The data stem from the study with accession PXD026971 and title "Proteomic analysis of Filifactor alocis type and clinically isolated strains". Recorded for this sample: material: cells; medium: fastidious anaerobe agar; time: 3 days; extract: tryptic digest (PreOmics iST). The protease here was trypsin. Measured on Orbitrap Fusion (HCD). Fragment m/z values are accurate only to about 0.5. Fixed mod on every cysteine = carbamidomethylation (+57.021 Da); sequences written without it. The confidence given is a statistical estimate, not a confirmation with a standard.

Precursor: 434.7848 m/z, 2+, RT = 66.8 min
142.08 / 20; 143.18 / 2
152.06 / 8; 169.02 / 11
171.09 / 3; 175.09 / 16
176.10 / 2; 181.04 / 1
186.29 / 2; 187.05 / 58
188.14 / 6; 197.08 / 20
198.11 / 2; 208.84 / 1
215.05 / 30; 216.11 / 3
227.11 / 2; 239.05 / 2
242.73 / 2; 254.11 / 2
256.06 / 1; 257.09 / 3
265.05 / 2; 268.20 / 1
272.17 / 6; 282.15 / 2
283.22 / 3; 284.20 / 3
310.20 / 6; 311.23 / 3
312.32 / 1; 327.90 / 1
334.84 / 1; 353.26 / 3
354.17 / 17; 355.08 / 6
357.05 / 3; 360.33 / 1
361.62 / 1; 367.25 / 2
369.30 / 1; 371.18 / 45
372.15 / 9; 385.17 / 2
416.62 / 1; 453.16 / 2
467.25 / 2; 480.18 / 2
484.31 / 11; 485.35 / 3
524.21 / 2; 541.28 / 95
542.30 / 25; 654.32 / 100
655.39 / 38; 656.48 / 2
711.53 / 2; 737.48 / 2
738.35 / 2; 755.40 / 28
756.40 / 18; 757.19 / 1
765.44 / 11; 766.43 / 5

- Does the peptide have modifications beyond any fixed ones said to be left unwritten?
  No, nothing to report.

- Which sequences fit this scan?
  1) LTLGLPVR (0.99)

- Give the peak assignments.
  175.09: y1
371.18: y3
484.31: y4
541.28: y5
654.32: y6
755.40: y7
215.05: b2
257.09: y2-NH3
353.26: y3-H2O
354.17: y3-NH3
737.48: y7-H2O
197.08: b2-H2O
310.20: b3-H2O
187.05: a2
355.08: y3-NH3+i
372.15: y3+i
485.35: y4+i
542.30: y5+i
655.39: y6+i

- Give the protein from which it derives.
  4Fe-4S binding domain protein (HMPREF0389_01130, D6GSP3), residues 65 to 72.

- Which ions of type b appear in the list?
  b2.

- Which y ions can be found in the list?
  y1, y3, y4, y5, y6 and y7.

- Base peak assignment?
  m/z 654.32, ion y6, the last 6 residues (LGLPVR), charge 1+.